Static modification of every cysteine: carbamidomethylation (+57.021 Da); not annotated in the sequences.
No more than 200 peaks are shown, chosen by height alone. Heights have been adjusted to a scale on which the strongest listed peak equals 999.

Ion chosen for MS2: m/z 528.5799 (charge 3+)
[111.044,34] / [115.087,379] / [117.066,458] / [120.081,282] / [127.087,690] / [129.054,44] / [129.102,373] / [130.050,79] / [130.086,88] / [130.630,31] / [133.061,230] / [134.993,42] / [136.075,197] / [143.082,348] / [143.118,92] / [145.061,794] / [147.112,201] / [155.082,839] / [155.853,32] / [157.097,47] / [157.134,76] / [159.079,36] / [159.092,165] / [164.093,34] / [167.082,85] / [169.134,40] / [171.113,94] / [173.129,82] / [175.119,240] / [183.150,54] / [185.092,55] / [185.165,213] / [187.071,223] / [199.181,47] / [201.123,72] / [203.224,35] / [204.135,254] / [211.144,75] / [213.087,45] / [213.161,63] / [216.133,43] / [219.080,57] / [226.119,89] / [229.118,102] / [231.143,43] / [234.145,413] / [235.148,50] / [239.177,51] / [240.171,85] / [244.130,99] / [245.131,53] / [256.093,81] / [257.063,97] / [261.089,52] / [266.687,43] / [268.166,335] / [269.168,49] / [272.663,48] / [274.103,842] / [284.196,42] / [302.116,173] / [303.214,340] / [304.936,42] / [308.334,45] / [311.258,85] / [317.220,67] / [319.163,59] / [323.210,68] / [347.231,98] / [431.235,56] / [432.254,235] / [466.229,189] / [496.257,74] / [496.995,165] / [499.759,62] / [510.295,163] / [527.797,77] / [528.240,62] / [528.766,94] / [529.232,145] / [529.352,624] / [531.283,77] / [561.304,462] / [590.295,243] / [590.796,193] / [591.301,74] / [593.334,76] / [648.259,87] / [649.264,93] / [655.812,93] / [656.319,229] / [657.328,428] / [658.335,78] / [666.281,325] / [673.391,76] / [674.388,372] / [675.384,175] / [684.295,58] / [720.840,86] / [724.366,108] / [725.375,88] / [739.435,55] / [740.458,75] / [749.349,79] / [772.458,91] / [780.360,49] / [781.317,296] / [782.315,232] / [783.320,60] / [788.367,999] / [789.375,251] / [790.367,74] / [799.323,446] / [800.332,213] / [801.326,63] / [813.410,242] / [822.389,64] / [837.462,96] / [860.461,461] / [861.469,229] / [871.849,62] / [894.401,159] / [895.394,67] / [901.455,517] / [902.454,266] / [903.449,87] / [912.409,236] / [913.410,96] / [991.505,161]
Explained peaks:
a2 117.066
b2 145.061
immonium W 159.092
y1 175.119
b3-H2O 256.093
b3 274.103
y2 303.214
y3 432.254
y7++ 496.257
y4 561.304
y9++ 590.295
y9++ isotope 590.796
y9++ 2nd isotope 591.301
y10++ 655.812
y5 674.388
y6 860.461
y6 isotope 861.469
y7 991.505
Rank 1: SGEMSTMWLEEKR [near certain]
Calculated monoisotopic mass: 1582.7120 Da
Bond coverage: 10 of 12
Source protein: Zinc finger protein 18 (ZNF18, P17022)
Species: Homo sapiens
Neutral mass: 1582.718 Da
Order not fixed by the main ion series: S1-G2, S5-T6

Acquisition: The sample comes from Homo sapiens. Fragmented by HCD.